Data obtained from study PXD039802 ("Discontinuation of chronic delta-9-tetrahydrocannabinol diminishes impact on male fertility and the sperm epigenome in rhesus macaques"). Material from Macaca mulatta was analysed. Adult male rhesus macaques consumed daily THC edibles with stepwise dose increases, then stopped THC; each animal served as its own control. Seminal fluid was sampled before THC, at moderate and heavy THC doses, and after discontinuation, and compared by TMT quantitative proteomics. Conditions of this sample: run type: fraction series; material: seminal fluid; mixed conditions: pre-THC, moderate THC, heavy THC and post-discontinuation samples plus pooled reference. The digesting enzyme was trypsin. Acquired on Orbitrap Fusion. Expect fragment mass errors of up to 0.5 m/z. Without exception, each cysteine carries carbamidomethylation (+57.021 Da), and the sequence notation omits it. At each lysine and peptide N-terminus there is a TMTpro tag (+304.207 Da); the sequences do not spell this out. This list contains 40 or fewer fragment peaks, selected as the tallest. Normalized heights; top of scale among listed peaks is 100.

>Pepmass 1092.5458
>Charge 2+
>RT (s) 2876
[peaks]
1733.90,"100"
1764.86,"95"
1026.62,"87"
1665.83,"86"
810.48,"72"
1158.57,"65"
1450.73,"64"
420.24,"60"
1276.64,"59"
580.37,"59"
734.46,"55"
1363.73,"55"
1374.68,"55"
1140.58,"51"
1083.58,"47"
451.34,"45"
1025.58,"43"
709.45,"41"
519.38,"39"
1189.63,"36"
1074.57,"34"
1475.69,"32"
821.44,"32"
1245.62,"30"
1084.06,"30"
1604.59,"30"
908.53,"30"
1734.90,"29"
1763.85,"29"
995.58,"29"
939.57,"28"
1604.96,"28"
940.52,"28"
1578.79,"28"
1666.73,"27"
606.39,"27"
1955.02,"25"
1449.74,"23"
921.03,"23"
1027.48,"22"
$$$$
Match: DVSQSSSYSQ(+0.98)TEEK
Certainty: 0.99
Elemental formula: C79[13C]14H148N18[15N]4O37; Bonds covered: 13 of 13; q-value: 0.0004; Source protein: Semenogelin II (A0A5F8AN13); Organism: Macaca mulatta; Neutral mass: 2183.077 Da
Peak labels:
- 1733.90: b13
- 1764.86: y13
- 1026.62: y6
- 1665.83: y12
- 810.48: y4
- 1158.57: b8
- 1450.73: y10
- 420.24: b1
- 1276.64: y8
- 580.37: y2
- 734.46: b4
- 1363.73: y9
- 1374.68: b10
- 1140.58: b8-H2O
- 1083.58: parent-H2O++
- 451.34: y1
- 709.45: y3
- 519.38: b2
- 1189.63: y7
- 1475.69: b11
- 821.44: b5
- 1245.62: b9
- 1604.59: b12
- 908.53: b6
- 1734.90: b13 isotope
- 995.58: b7
- 939.57: y5
- 1578.79: y11
- 1666.73: y12 isotope
- 606.39: b3
- 1027.48: y6 isotope